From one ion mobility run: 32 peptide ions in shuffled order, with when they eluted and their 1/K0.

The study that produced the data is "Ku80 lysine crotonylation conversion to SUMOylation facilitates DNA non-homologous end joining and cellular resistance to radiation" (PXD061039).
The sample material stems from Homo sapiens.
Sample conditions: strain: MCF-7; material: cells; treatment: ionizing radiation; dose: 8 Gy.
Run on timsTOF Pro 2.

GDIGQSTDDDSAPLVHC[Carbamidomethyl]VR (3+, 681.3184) RT 23.6 min; 1/K0 = 0.968
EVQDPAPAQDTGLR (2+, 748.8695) RT 15.9 min; 1/K0 = 0.995
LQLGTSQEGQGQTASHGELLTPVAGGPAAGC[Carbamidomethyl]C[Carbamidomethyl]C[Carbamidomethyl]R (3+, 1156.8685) RT 38.1 min; 1/K0 = 1.106
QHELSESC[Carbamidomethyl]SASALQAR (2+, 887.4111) RT 10.1 min; 1/K0 = 1.090
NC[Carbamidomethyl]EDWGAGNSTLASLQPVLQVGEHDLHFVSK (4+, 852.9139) RT 76.8 min; 1/K0 = 1.065
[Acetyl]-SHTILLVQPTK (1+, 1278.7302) RT 34.4 min; 1/K0 = 0.832
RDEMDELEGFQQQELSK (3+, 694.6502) RT 40.5 min; 1/K0 = 0.855
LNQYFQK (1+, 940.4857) RT 10.1 min; 1/K0 = 1.197
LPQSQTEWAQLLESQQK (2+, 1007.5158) RT 54.3 min; 1/K0 = 1.194
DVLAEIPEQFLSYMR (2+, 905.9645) RT 85.7 min; 1/K0 = 1.109
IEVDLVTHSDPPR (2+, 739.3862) RT 25.8 min; 1/K0 = 1.020
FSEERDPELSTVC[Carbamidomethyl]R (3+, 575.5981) RT 17.6 min; 1/K0 = 0.805
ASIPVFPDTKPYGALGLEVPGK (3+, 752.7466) RT 63.8 min; 1/K0 = 0.939
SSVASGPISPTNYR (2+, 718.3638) RT 20.0 min; 1/K0 = 0.991
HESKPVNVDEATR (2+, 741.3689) RT 3.8 min; 1/K0 = 0.976
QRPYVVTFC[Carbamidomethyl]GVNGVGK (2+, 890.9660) RT 32.2 min; 1/K0 = 1.123
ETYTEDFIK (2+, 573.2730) RT 28.9 min; 1/K0 = 0.902
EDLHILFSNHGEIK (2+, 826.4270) RT 34.1 min; 1/K0 = 1.107
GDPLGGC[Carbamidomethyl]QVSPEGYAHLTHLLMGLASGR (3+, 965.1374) RT 76.9 min; 1/K0 = 1.045
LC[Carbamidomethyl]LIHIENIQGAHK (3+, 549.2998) RT 29.8 min; 1/K0 = 0.839
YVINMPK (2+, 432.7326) RT 24.0 min; 1/K0 = 0.778
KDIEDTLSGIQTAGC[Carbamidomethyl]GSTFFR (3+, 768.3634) RT 56.9 min; 1/K0 = 0.897
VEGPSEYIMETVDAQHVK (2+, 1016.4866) RT 49.1 min; 1/K0 = 1.261
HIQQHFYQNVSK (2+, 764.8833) RT 6.4 min; 1/K0 = 1.041
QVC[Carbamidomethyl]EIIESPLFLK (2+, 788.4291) RT 65.2 min; 1/K0 = 1.058
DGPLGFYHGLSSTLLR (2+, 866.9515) RT 65.0 min; 1/K0 = 1.125
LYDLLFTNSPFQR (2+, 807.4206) RT 72.3 min; 1/K0 = 1.099
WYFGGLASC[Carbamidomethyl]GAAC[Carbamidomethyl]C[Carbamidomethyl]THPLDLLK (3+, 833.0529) RT 69.8 min; 1/K0 = 1.036
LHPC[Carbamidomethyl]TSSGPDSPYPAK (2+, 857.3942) RT 8.9 min; 1/K0 = 1.088
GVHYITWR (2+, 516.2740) RT 18.0 min; 1/K0 = 0.865
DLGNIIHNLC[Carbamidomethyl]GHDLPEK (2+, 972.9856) RT 49.1 min; 1/K0 = 1.169
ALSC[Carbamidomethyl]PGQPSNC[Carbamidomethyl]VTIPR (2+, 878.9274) RT 26.9 min; 1/K0 = 1.084